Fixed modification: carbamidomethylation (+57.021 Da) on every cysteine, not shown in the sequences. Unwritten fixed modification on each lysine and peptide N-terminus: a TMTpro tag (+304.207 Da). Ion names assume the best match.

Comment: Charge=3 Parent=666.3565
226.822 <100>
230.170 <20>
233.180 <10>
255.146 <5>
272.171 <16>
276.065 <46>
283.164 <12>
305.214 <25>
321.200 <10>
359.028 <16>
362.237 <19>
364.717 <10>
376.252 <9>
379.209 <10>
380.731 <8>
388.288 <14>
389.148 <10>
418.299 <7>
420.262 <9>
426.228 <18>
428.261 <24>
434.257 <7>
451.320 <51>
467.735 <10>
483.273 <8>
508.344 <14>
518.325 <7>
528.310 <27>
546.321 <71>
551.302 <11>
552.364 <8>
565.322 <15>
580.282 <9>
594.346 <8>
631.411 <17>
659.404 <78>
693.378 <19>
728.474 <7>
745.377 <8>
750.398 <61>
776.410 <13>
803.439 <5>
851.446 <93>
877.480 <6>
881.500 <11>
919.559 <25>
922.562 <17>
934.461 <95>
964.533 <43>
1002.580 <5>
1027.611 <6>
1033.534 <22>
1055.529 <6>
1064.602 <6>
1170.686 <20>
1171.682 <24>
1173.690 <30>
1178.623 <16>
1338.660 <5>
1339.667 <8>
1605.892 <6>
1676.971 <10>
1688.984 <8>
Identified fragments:
y2: 272.17
y4: 428.26
y5: 565.32
y5^2: 283.16
y7: 693.38
y8: 750.40
y9: 851.45
y9^2: 426.23
y10: 964.53
y12: 1178.62
y13: 1338.66
b1: 362.24
b3: 546.32
b4: 659.40
b6: 934.46
b7: 1033.53
y2-NH3: 255.15
b3-H2O: 528.31
a3: 518.33
a4: 631.41
int. CD: 276.07
int. ICD: 389.15
whole tag: 305.21
y13 isotope: 1339.67
Putative peptide: GPSICDVLTGGAHGVPR
How sure: near certain
Also possible: n/a
Modified residues: only the fixed ones
Formula: C79[13C]7H142N24[15N]2O26S
Calculated monoisotopic mass: 1996.0485 Da
Mass error: -0.4 ppm
Order taken from the database: P2-S3, G11-A12, G14-V15, P16-R17

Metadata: Protein digestion was performed with trypsin. Mass spectrometer: Orbitrap Fusion Lumos.